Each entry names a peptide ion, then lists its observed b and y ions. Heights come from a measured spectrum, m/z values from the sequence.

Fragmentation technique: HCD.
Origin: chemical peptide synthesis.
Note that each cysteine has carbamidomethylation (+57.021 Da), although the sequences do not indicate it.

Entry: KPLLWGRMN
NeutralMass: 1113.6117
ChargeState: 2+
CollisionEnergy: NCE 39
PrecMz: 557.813
mz: [133.061, 226.155, 264.101, 339.239, 452.323, 477.224, 493.766, 663.303, 776.387, 889.471, 986.524]
intensity: [100, 32, 9, 18, 9, 41, 9, 95, 100, 73, 86]
label: ["y1", "b2", "y2", "b3", "b4", "y4", "y8++", "y5", "y6", "y7", "y8"]

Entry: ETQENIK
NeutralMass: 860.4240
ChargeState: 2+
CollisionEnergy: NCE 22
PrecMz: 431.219
mz: [147.113, 231.098, 260.197, 316.174, 366.698, 374.240, 503.282, 631.341, 732.389]
intensity: [50, 10, 29, 33, 18, 45, 100, 62, 9]
label: ["y1", "b2", "y2", "y5++", "y6++", "y3", "y4", "y5", "y6"]

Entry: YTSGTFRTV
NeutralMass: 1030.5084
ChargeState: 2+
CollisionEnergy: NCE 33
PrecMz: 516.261
mz: [219.134, 265.118, 375.235, 522.303, 623.351, 680.373, 767.405, 868.452]
intensity: [1, 15, 2, 11, 8, 24, 100, 26]
label: ["y2", "b2", "y3", "y4", "y5", "y6", "y7", "y8"]

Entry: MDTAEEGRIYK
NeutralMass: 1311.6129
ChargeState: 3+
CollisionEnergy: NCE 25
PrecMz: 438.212
mz: [147.113, 247.075, 310.176, 318.695, 348.122, 383.216, 447.738, 483.256, 533.780, 591.293, 636.383, 765.425, 894.468, 965.505]
intensity: [6, 14, 3, 4, 2, 2, 9, 20, 57, 100, 6, 7, 8, 5]
label: ["y1", "b2", "y2", "y5++", "b3", "y6++", "y7++", "y8++", "y9++", "y10++", "y5", "y6", "y7", "y8"]

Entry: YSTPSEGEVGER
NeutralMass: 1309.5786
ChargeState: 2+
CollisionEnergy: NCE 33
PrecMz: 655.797
mz: [175.119, 251.103, 361.183, 460.251, 480.225, 530.749, 589.294, 646.315, 775.358, 862.390, 959.443, 1060.491, 1147.523]
intensity: [7, 9, 10, 13, 59, 16, 5, 35, 23, 38, 100, 12, 9]
label: ["y1", "b2", "y3", "y4", "y9++", "y10++", "y5", "y6", "y7", "y8", "y9", "y10", "y11"]

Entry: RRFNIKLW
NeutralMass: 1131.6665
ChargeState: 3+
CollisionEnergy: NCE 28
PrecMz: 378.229
mz: [157.108, 205.097, 287.664, 318.181, 344.206, 408.254, 446.276, 464.796, 687.405, 815.500]
intensity: [1, 21, 5, 4, 4, 100, 1, 25, 2, 3]
label: ["b2++", "y1", "b4++", "y2", "b5++", "b6++", "y3", "b7++", "b5", "b6"]

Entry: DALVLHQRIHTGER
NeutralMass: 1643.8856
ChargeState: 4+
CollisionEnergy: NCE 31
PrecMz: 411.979
mz: [175.119, 187.071, 231.619, 300.155, 361.183, 378.536, 399.224, 416.230, 434.741, 449.253, 462.231, 486.948, 498.770, 510.627, 567.300, 599.290, 623.842, 673.376, 712.374]
intensity: [12, 25, 2, 7, 8, 84, 2, 61, 8, 53, 14, 36, 60, 4, 100, 6, 95, 21, 3]
label: ["y1", "b2", "y4++", "b3", "y3", "y9+++", "b4", "y10+++", "y7++", "y11+++", "y4", "y12+++", "y8++", "y13+++", "y9++", "y5", "y10++", "y11++", "y6"]

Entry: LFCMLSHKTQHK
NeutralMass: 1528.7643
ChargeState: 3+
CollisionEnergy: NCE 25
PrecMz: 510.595
mz: [147.113, 261.160, 421.190, 433.236, 489.778, 513.278, 555.298, 635.313, 692.337, 708.847, 865.464, 978.548, 1246.607]
intensity: [5, 12, 4, 2, 3, 1, 14, 100, 4, 37, 2, 2, 1]
label: ["y1", "b2", "b3", "y7++", "y8++", "y4", "y9++", "y10++", "b11++", "y11++", "y7", "y8", "b10"]

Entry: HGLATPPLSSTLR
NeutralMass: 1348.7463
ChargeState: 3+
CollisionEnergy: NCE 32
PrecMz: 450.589
mz: [175.119, 195.088, 240.632, 288.203, 289.158, 308.172, 337.685, 379.209, 387.229, 389.251, 435.756, 476.283, 480.257, 481.259, 563.315, 577.309, 676.399, 773.452, 787.446, 870.504]
intensity: [15, 16, 3, 3, 17, 14, 2, 20, 13, 7, 31, 21, 92, 22, 100, 4, 41, 87, 1, 4]
label: ["y1", "b2", "b5++", "y2", "b6++", "b3", "b7++", "b4", "y7++", "y3", "y8++", "y4", "b5", "b10++", "y5", "b6", "y6", "y7", "b8", "y8"]

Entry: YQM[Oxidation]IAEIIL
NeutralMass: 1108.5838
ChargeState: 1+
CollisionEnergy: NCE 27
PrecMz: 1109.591
mz: [245.186, 292.129, 439.165, 552.249, 623.286, 752.328, 865.412, 978.496]
intensity: [1, 32, 70, 51, 39, 100, 81, 20]
label: ["y2", "b2", "b3", "b4", "b5", "b6", "b7", "b8"]

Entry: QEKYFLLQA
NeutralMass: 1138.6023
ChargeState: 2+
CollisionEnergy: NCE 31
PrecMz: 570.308
mz: [218.114, 258.108, 331.198, 348.671, 386.203, 405.213, 461.755, 525.785, 549.267, 696.335, 809.419, 882.508, 922.503, 1011.551]
intensity: [100, 15, 20, 3, 12, 15, 18, 3, 12, 28, 77, 10, 47, 3]
label: ["y2", "b2", "y3", "b5++", "b3", "b6++", "b7++", "b8++", "b4", "b5", "b6", "y7", "b7", "y8"]

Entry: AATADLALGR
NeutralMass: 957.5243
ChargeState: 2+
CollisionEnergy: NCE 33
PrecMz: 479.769
mz: [143.081, 175.119, 232.140, 244.129, 345.224, 358.208, 408.732, 416.262, 430.193, 529.346, 644.373, 715.410, 784.420, 816.457, 887.495]
intensity: [25, 32, 14, 12, 22, 7, 3, 48, 2, 57, 100, 67, 2, 48, 4]
label: ["b2", "y1", "y2", "b3", "y3", "y7++", "y8++", "y4", "b5", "y5", "y6", "y7", "b9", "y8", "y9"]

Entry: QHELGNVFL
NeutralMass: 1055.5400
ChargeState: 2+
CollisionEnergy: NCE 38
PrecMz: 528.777
mz: [132.102, 266.125, 279.170, 395.167, 463.230, 508.251, 679.316, 778.384]
intensity: [87, 31, 100, 42, 12, 12, 89, 40]
label: ["y1", "b2", "y2", "b3", "b8++", "b4", "b6", "b7"]

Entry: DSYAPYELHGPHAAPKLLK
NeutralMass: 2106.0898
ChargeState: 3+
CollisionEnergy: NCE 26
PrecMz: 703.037
mz: [147.113, 203.066, 366.130, 437.167, 516.322, 584.851, 598.429, 641.393, 705.914, 740.503, 787.446, 835.972, 871.491, 953.023, 974.615, 1031.636, 1168.695]
intensity: [1, 2, 15, 10, 1, 3, 2, 2, 2, 1, 5, 100, 20, 5, 1, 2, 1]
label: ["y1", "b2", "b3", "b4", "y10++", "y11++", "y5", "y12++", "y13++", "y7", "y14++", "y15++", "y16++", "y17++", "y9", "y10", "y11"]